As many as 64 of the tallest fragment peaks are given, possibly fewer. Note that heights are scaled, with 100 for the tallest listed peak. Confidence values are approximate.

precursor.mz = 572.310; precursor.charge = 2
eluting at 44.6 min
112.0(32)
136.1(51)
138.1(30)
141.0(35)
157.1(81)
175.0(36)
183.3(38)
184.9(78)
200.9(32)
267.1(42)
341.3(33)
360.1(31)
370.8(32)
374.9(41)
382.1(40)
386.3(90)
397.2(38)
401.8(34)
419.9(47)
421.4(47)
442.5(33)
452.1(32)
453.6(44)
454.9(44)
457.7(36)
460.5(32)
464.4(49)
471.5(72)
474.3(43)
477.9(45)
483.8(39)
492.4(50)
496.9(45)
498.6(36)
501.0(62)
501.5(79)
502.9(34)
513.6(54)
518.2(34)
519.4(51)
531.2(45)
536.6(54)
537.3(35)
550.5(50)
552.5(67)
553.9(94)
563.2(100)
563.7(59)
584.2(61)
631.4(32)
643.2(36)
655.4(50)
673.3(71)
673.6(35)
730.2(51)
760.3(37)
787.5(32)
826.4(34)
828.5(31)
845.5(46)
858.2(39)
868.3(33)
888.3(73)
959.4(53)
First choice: LAAQSAELGQR, probability 0.98
Mods: none; Elemental formula: C47H82N16O17; Theoretical neutral mass: 1142.6044 Da; Intensity explained: 19%; Bond coverage: 6 of 10; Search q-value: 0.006; Protein match: DNA polymerase I (polA, Q0K851); Location: 562-572; Species: Cupriavidus necator; Residues whose order the peaks leave open: L1-A2, A6-L8, G9-Q10
Assignments:
m/z 563.2: precursor-H2O^2
m/z 157.1: a2
m/z 184.9: b2
m/z 888.3: y8
m/z 673.3: y6
m/z 959.4: y9
m/z 760.3: y7
m/z 175.0: y1
m/z 360.1: y3

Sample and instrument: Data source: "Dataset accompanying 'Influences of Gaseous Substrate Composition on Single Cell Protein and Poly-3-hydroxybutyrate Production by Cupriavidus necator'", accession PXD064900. The specimen is from Cupriavidus necator H16. Cupriavidus necator was grown in bioreactors on different H2:CO2 gas ratios (1:1, 3:1, 8:1) to study single cell protein and PHB production. Cell pellets were sampled on days 0, 1 and 7 for label-free proteomics to compare protein expression across gas ratios and time. The sample: strain: H16 (ATCC 17699); material: cell pellet; medium: defined minimal medium DSM 55 modified. enzyme=trypsin. Run on Orbitrap Fusion Lumos. Fragment masses are of low resolution, good to about 0.5 m/z.